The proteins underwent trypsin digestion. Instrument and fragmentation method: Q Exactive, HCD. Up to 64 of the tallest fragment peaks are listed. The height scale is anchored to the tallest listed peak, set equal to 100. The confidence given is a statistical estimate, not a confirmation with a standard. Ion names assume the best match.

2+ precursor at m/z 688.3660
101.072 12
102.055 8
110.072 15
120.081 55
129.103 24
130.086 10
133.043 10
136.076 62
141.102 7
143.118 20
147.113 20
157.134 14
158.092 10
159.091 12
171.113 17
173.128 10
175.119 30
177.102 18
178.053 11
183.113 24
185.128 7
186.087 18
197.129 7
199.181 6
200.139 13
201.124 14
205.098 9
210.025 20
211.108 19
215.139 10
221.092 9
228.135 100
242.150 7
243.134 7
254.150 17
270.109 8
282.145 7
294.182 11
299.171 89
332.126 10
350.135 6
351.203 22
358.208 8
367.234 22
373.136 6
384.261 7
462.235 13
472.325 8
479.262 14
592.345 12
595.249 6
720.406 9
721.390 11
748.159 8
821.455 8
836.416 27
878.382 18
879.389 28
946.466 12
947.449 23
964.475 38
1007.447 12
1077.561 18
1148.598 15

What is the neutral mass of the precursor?
The value is 1374.717 Da, the product of (m/z − 1.00728) and 2.

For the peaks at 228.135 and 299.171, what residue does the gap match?
Delta = 71.036; match: alanine (A) (residue mass 71.037).

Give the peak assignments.
y1 = 147.113; y2 = 294.182; y3 = 351.203; y4 = 479.262; y5 = 592.345; y6 = 721.390; y7 = 836.416; y8 = 964.475; y9 = 1077.561; y10 = 1148.598; b2 = 228.135; b3 = 299.171; y1-H2O = 129.103; y1-NH3 = 130.086; y4-NH3 = 462.235; y8-H2O = 946.466; y8-NH3 = 947.449; b2-NH3 = 211.108; b3-NH3 = 282.145; a2 = 200.139; AI-CO internal = 157.134; NA-CO internal = 158.092; GF-CO internal = 177.102; AI internal = 185.128; NA internal = 186.087; GF internal = 205.098; EL-CO internal = 215.139; IQ internal = 242.150; EL internal = 243.134; QDE internal = 373.136; immonium Q = 101.072; immonium E = 102.055; immonium F = 120.081

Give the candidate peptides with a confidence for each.
LNAIQDELQGFK
Reliability: 0.99